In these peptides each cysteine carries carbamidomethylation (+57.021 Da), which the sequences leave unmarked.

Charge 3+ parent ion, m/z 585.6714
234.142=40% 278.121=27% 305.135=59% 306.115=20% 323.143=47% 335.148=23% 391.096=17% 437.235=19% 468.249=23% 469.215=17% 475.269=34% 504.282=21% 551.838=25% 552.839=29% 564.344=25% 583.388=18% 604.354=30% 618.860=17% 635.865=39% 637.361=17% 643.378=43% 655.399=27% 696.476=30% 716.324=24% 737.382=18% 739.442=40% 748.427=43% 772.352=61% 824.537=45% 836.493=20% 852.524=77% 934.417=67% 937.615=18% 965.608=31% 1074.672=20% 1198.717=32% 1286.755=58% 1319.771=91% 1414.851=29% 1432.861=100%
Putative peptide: GQHILSLIRPTAPHSK (strong)
Modified residues: none
Calculated mass: 1753.9951 Da
Error: -1.6 ppm
Intensity explained: 35%
Cleavages seen: 5 of 15
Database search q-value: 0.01
Fragment assignments: y2 at 234.142, y4 at 468.249, y7 at 737.382, y12 at 1319.771, y13 at 1432.861, b3 at 323.143, y13-H2O at 1414.851, b3-H2O at 305.135, b3-NH3 at 306.115, b11-H2O at 1198.717, b12-NH3²⁺ at 635.865

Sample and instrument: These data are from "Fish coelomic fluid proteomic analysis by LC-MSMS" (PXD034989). The peptides come from proteins digested with trypsin. Spectra were acquired on timsTOF Pro.